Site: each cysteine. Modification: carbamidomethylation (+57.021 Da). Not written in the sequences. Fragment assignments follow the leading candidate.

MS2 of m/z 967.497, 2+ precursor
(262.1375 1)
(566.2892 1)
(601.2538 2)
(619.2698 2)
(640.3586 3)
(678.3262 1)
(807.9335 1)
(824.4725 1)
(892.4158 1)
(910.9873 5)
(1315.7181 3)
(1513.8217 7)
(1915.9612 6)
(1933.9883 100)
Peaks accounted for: 824.4725: y7, 1315.7181: y12, 1513.8217: y14 +PT, 807.9335: y15++ +T, 619.2698: b6, 601.2538: b6-H2O, 1933.9883: prec
Proposed peptide: DGFTPTPAVSHAILTHNR
Estimated confidence: probable, 90%
PTMs: none
Chemical formula: C85H132N26O26
Calculated mass: 1932.9806 Da
Matched intensity: 86%
Bonds covered: 4 of 17
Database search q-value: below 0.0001
Source protein: Phosphoglucomutase (CCNA_00083, A0A0H3C2P3)
Protein's organism: Caulobacter vibrioides
Observed mass: 1932.979 Da
Order taken from the database: D1-F3, P5-T6, P7-H11, A12-R18

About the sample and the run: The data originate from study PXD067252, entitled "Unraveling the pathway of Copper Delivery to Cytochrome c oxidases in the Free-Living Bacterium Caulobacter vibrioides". Taxonomy: Caulobacter vibrioides NA1000. Recorded for this sample: strain: NA1000; material: whole cells. Protein digestion was performed with trypsin. MS instrument: timsTOF Pro.